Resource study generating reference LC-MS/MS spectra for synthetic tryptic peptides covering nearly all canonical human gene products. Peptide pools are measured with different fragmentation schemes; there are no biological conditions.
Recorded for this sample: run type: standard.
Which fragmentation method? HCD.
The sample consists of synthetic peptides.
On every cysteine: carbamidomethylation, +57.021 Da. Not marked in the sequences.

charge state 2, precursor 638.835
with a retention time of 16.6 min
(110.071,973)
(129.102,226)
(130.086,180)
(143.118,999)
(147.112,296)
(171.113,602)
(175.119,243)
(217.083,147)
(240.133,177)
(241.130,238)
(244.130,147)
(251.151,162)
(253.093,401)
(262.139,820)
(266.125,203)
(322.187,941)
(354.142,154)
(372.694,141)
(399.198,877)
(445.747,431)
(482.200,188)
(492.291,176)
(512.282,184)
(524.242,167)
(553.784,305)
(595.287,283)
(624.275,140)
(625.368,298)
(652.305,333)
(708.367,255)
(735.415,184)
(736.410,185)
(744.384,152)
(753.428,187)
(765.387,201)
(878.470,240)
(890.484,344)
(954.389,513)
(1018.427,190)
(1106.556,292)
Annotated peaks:
immonium H 110.071
y1-18 129.102
y1-17 130.086
a2 143.118
y1 147.112
b2 171.113
int. SE 217.083
b3-18 240.133
y2-18 244.130
int. LH 251.151
int. HD 253.093
y2 262.139
int. HQ 266.125
int. SEH 354.142
y3 399.198
y7^2 445.747
int. SEHQ 482.200
int. HQLL 492.291
y4 512.282
b5 524.242
y9^2 553.784
y5 625.368
b6 652.305
y6-18 735.415
y6-17 736.410
y6 753.428
b7 765.387
b8 878.470
y7 890.484
y9 1106.556
Likeliest peptide: AVSEHQLLHDK [almost certain, 99%]
Modified residues: none | Molecular formula: C55H89N17O18 | Matched intensity: 77% | Bonds covered: 8 of 10 | Measured neutral mass: 1275.655 Da | Residues the ladder does not order: A1-V2, S3-E4